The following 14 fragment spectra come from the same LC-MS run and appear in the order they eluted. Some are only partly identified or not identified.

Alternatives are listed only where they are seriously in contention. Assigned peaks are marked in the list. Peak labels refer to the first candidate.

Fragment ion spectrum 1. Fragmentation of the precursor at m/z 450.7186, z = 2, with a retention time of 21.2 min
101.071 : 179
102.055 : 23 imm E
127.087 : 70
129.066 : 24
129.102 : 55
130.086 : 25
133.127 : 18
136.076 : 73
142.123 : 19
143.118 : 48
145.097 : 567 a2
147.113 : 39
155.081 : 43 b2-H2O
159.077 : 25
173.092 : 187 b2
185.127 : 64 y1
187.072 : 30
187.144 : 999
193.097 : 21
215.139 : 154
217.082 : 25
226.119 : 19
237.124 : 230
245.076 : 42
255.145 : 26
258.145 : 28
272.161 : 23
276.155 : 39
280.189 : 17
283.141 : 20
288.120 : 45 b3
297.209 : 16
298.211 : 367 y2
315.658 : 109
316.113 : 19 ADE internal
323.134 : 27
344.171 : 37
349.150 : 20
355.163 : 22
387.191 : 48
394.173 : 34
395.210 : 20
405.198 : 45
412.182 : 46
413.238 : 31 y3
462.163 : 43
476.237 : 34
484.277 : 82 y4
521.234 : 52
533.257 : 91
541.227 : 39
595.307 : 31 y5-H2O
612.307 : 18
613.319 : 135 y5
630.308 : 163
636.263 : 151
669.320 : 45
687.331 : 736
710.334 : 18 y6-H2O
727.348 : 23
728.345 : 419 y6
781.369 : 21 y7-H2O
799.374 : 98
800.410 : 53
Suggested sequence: TADEADLR(+10.01)
Chance of being right: 0.99
Cleavages seen: 6 of 7
Protein: ATP-dependent DNA helicase Q5 (RECQL5, O94762)
Order not fixed by the main ion series: T1-A2

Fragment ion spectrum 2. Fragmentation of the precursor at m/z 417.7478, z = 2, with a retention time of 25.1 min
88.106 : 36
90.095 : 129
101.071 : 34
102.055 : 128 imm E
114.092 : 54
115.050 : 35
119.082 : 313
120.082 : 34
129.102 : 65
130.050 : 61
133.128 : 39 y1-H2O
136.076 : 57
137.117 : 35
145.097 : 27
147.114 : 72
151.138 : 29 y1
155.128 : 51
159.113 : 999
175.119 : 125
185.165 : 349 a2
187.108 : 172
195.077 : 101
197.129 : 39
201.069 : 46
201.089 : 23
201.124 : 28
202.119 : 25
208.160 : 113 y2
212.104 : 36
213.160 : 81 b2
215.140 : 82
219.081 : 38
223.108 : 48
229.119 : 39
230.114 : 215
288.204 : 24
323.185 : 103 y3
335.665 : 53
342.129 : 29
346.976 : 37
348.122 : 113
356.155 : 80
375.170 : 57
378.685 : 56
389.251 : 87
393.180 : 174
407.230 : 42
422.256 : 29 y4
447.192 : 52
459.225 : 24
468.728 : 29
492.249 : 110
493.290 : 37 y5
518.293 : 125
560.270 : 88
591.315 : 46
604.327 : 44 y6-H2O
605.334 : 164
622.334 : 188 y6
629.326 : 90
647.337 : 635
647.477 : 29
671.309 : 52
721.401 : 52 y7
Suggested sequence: LVEAVDGK(+4.03)
Chance of being right: 0.50
Alternatives: IVEAVDGK(+4.03) - 0.50

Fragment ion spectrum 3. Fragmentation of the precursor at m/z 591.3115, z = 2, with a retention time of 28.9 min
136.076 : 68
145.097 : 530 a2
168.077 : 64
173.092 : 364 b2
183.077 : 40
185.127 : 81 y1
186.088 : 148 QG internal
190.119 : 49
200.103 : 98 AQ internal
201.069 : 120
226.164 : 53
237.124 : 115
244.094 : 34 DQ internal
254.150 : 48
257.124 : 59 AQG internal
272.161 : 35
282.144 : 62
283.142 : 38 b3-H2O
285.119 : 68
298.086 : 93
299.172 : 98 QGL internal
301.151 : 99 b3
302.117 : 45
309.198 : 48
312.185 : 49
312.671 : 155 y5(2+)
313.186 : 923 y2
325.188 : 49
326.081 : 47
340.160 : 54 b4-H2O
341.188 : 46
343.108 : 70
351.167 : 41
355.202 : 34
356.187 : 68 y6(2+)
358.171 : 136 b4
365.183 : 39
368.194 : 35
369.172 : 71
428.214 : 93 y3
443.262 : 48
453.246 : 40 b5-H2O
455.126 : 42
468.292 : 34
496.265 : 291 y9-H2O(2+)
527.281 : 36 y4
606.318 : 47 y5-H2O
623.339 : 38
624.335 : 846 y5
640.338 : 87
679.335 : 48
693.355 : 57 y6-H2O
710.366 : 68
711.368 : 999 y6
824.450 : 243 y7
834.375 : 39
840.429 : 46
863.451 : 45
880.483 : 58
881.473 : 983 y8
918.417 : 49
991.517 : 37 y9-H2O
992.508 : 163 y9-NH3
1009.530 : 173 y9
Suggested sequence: TAQGLSPVDQR(+10.01)
Chance of being right: 0.99
Cleavages seen: 9 of 10
Protein: E3 ubiquitin-protein ligase TRIM33 (TRIM33, Q9UPN9)
Order not fixed by the main ion series: T1-A2

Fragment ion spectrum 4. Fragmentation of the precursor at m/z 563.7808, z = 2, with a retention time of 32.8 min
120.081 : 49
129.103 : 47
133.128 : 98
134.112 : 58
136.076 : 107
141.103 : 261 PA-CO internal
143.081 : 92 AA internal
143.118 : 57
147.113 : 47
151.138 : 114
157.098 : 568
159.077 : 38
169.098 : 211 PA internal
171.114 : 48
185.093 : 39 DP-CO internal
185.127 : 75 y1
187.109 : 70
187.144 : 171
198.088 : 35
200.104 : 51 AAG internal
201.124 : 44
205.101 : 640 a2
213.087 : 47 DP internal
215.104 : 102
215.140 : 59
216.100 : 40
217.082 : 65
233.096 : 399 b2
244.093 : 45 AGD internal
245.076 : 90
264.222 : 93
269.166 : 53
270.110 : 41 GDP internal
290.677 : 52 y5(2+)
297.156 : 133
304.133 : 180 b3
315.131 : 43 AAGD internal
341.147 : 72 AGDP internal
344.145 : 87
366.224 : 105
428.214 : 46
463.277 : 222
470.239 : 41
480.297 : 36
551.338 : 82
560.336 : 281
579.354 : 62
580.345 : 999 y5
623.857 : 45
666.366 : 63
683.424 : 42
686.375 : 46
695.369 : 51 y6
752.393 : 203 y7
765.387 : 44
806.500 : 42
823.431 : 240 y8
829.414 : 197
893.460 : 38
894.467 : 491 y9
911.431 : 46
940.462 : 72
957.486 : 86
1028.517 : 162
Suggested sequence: TMAAGDPANLR(+10.01)
Chance of being right: 0.99
Cleavages seen: 6 of 10
Protein: Protein DOP1B (DOP1B, Q9Y3R5)
Order not fixed by the main ion series: T1-M2, P7-L10

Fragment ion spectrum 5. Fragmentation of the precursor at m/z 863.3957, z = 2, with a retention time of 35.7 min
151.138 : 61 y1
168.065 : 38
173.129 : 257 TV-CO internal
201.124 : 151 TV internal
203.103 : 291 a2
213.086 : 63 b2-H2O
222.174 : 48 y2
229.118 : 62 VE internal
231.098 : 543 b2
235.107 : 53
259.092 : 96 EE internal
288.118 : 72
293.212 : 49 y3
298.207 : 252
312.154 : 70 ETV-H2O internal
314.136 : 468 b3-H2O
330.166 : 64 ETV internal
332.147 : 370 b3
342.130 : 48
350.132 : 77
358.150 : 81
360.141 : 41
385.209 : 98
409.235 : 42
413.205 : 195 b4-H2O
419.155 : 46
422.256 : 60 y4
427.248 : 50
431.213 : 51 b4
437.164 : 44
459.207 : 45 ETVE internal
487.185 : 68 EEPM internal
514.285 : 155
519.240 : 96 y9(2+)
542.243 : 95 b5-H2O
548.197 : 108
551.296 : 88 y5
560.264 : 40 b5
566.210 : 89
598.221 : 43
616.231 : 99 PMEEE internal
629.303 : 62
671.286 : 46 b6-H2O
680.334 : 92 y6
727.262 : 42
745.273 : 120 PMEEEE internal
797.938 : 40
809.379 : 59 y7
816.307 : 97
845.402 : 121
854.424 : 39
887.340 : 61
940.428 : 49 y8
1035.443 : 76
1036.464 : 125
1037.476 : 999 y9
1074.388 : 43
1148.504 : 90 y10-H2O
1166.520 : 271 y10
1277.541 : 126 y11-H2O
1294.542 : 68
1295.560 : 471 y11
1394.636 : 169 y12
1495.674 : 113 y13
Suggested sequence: TETVEEPMEEEEAAK(+4.03)
Chance of being right: 0.90
Cleavages seen: 13 of 14
Protein: Endoplasmin (HSP90B1, P14625)
Order not fixed by the main ion series: T1-E2

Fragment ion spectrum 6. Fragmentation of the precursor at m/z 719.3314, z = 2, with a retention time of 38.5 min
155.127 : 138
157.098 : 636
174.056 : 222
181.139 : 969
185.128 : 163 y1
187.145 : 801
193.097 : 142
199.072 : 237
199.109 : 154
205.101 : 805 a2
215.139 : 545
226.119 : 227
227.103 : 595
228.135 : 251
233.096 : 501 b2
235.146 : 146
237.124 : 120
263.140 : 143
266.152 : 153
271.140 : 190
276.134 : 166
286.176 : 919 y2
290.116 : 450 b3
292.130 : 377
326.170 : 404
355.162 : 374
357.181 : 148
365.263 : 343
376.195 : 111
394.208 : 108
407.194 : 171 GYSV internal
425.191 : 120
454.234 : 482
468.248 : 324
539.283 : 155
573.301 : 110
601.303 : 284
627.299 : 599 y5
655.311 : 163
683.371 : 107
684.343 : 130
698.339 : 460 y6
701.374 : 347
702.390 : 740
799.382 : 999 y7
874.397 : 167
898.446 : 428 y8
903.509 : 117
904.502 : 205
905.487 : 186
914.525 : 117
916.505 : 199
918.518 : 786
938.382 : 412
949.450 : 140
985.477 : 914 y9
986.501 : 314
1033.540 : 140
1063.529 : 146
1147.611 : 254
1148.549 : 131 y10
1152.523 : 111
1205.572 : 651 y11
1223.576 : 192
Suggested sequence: TMGYSVTAPEDTR(+10.01)
Chance of being right: 0.99
Cleavages seen: 9 of 12
Protein: Phosphomannomutase 2 (PMM2, O15305)
Order not fixed by the main ion series: T1-M2, P9-D11

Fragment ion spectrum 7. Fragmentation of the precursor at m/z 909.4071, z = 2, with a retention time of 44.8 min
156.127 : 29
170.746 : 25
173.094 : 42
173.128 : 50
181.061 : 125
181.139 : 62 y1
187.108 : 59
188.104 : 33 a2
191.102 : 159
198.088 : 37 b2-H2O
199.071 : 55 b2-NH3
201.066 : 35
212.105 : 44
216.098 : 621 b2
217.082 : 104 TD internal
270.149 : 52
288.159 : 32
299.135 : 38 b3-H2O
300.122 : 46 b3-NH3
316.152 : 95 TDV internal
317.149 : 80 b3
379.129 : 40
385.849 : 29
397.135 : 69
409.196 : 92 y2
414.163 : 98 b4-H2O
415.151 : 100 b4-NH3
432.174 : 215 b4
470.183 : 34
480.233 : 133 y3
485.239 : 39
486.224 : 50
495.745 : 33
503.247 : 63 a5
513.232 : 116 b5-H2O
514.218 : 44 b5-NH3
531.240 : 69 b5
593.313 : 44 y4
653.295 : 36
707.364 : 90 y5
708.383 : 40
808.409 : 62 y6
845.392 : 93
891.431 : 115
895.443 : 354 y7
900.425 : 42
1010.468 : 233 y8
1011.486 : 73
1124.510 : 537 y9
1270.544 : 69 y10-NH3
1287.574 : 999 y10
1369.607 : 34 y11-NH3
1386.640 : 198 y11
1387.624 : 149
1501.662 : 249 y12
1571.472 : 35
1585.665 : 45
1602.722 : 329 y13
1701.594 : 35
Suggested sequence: SQTDVYNDSTNLAC[+125.0477]R[+6.0201]
Chance of being right: 0.90
Protein: Spastin (SPAST, Q9UBP0)

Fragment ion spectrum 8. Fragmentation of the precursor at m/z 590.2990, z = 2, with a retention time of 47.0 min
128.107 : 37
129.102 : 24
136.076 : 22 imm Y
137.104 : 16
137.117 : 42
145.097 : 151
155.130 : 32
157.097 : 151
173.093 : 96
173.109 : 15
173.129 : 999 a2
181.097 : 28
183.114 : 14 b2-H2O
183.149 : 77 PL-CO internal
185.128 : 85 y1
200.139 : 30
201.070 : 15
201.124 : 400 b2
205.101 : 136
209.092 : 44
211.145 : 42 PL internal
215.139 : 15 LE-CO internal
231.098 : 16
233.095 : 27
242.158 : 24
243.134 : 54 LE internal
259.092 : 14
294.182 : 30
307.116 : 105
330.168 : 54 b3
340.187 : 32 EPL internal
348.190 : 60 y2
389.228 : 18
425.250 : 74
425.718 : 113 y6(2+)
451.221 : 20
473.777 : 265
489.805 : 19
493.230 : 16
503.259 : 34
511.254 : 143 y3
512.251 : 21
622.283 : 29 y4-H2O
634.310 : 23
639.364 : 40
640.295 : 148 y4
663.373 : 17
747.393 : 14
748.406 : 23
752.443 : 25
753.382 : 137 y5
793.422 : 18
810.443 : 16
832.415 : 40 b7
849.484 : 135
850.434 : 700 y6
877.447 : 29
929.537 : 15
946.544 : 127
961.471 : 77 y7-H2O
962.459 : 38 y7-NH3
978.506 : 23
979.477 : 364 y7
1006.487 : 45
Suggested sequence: TVEPLEYYR(+10.01)
Chance of being right: 0.99
Cleavages seen: 7 of 8
Protein: Exosome complex component RRP43 (EXOSC8, Q96B26)
Order not fixed by the main ion series: T1-V2

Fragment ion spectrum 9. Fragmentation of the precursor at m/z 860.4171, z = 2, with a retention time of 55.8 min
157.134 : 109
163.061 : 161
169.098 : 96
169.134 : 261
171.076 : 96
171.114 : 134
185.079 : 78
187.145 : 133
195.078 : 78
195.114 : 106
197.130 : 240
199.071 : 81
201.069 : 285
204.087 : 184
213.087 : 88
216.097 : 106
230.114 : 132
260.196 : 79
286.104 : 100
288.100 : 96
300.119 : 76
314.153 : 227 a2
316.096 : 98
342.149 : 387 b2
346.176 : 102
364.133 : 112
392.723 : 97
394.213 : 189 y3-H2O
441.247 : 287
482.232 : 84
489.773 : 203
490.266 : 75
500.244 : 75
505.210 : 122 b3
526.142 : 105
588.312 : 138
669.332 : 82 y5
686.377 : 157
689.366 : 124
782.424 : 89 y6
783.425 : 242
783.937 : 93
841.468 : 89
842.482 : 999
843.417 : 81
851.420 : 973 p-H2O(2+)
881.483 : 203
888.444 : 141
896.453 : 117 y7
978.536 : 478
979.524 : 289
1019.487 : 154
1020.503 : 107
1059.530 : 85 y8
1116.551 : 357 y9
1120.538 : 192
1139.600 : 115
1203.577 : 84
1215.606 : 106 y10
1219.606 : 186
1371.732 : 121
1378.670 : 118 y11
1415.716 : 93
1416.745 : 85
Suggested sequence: LC[+125.0477]YVGYNIEQEQK[+8.0142]
Chance of being right: 0.80

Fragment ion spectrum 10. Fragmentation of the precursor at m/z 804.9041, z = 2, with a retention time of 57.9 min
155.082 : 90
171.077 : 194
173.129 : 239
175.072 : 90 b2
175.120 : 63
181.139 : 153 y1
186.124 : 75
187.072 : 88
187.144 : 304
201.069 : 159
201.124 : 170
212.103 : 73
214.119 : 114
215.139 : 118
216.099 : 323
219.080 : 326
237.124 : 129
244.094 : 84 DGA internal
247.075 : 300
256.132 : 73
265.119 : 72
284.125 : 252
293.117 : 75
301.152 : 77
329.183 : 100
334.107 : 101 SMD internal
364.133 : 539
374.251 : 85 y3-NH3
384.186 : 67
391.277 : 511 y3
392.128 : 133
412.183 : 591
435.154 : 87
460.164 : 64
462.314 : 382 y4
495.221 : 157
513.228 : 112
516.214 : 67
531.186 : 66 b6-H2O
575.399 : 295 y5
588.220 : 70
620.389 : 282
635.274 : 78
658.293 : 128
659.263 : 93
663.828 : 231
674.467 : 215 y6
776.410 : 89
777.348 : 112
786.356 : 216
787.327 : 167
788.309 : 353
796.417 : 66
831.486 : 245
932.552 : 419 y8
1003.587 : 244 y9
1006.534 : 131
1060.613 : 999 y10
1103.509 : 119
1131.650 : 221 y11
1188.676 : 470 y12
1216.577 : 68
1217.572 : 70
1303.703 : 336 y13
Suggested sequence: SSMDGAGAEEVLAPLR(+6.02)
Chance of being right: 0.99
Cleavages seen: 12 of 15
Protein: Glycine--tRNA ligase (GARS1, P41250)
Order not fixed by the main ion series: P14-L15

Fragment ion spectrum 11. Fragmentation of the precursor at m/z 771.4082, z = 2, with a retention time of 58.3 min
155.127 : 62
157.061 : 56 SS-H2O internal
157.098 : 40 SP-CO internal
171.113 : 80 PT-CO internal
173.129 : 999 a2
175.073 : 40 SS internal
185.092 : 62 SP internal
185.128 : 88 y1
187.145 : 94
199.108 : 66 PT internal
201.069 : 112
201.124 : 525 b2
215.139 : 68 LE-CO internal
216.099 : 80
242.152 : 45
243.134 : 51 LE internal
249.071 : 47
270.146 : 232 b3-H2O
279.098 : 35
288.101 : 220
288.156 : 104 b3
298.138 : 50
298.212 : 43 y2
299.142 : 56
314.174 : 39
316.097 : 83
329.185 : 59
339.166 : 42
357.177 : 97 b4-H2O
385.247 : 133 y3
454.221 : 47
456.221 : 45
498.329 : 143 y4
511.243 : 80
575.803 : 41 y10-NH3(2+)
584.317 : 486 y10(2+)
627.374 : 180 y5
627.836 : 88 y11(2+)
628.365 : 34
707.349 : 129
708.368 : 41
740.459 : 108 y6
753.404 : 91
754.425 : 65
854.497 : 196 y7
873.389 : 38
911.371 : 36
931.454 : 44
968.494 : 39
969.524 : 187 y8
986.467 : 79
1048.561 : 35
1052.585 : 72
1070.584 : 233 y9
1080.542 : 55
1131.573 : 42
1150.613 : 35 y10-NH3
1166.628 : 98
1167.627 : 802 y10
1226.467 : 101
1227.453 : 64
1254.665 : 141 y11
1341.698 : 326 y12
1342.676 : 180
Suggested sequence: SLSSPTDNLELSLR(+10.01)
Chance of being right: 0.99
Cleavages seen: 12 of 13
Protein: ARF GTPase-activating protein GIT1 (GIT1, Q9Y2X7)
Order not fixed by the main ion series: S1-L2

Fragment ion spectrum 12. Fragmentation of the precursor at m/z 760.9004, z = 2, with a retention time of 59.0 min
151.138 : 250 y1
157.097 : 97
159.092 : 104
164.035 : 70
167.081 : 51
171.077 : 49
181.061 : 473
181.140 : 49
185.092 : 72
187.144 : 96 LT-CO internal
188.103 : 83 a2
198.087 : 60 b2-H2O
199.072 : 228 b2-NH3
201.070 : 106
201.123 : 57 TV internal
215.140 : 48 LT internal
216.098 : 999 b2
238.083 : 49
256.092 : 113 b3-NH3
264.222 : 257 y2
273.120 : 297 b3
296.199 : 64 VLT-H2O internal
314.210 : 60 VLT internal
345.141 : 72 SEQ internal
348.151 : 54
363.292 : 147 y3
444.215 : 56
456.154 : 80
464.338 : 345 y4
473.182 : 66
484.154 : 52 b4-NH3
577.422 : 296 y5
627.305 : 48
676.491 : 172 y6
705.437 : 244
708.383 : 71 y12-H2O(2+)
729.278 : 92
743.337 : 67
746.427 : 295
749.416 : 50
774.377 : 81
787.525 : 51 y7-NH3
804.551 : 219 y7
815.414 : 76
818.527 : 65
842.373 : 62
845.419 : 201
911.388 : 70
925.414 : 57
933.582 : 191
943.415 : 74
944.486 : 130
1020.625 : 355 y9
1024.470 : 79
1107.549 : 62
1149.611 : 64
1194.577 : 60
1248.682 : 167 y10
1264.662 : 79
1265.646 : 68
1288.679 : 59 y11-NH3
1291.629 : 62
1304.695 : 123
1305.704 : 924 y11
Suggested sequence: SQGC[+125.0477]SEQVLTVLK[+4.0251]
Chance of being right: 0.90
Protein: DNA-dependent protein kinase catalytic subunit (PRKDC, P78527)

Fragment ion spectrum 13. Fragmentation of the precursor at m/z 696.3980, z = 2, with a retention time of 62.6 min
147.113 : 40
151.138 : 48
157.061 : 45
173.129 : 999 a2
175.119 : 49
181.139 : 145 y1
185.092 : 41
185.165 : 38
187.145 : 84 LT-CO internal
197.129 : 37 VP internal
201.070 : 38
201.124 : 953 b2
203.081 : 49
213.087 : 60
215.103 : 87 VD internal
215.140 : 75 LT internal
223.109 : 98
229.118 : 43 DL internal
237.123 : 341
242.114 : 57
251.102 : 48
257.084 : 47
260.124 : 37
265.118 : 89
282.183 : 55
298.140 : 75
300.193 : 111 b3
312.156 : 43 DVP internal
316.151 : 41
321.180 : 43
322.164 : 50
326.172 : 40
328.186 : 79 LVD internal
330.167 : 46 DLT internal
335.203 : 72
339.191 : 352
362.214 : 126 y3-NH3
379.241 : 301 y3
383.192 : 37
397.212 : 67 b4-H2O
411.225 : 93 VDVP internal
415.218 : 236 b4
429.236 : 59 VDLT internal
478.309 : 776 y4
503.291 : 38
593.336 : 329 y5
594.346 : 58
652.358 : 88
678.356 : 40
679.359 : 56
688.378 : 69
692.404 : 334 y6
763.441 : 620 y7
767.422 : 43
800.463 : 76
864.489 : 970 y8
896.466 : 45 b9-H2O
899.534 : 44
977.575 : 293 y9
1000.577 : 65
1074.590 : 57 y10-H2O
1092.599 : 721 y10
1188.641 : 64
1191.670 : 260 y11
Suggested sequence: SLVDLTAVDVPTR(+6.02)
Chance of being right: 0.99
Cleavages seen: 10 of 12
Protein: NADH dehydrogenase [ubiquinone] iron-sulfur protein 3, mitochondrial (NDUFS3, O75489)
Order not fixed by the main ion series: S1-L2, P11-T12

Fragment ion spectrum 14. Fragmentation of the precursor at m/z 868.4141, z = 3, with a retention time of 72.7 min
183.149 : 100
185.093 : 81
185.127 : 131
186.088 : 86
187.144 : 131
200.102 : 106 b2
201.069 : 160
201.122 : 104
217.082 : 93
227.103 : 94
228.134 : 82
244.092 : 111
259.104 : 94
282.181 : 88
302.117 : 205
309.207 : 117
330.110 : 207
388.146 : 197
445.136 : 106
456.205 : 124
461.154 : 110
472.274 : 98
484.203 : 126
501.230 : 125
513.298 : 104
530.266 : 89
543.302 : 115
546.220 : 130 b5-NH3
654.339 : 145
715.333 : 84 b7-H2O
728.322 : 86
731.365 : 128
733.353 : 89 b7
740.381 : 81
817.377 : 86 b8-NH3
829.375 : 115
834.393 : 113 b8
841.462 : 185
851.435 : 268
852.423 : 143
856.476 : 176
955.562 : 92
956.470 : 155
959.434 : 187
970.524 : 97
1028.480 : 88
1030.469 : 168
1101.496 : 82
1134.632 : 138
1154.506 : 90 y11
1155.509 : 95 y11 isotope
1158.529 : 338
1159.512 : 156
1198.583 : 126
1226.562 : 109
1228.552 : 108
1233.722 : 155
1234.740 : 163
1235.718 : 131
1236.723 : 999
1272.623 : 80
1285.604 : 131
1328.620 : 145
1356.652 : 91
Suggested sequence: QAFTDVATGSLGQGLGAAC[+125.0477]GMAYTGK selected as M+3
Chance of being right: 0.60

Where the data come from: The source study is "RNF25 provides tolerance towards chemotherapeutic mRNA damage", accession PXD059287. organism=Homo sapiens. Recorded for this sample: strain: HAP1; material: cells; dose: 5 µM; time: 4 hours; extract: diGly (ubiquitin remnant) peptide enrichment. The protease here was trypsin. Spectra were recorded on Q Exactive Plus using HCD fragmentation.